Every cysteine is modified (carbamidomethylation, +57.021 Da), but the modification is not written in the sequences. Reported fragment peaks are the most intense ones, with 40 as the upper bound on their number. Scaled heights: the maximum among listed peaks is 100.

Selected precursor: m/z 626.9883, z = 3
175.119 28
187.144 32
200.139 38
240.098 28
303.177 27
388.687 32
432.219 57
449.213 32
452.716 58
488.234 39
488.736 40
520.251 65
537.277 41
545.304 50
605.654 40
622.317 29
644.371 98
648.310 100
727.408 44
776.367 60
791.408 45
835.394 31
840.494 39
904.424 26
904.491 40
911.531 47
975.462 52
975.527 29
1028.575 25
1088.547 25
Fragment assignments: {"175.12": "y_1", "303.18": "y_2", "432.22": "y_3", "545.30": "y_4", "644.37": "y_5", "791.41": "y_6", "904.49": "y_7", "975.53": "y_8", "449.21": "b_3", "520.25": "b_4", "648.31": "b_5", "776.37": "b_6", "388.69": "b_6++", "904.42": "b_7", "452.72": "b_7++", "975.46": "b_8", "488.23": "b_8++", "1088.55": "b_9", "727.41": "y_6-CH4SO", "840.49": "y_7-CH4SO", "911.53": "y_8-CH4SO", "605.65": "precursor-CH4SO+++", "488.74": "b_8++ iso1"}
Proposed sequence: RYEAQQQALM[Oxidation]VLEQR
Chance of being right: 0.99
Other possibilities: none found
Chemical formula: C79H131N25O26S
Calculated mass: 1877.9418 Da
Precursor mass error: +0.7 ppm
Bonds covered: 12 of 14

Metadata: Sample conditions: material: biological traces on historical clothing; extract: SDS-PAGE single band, trypsin digest. Enzymatic digestion was performed using trypsin. The mass spectrometer used for acquisition was Orbitrap Astral.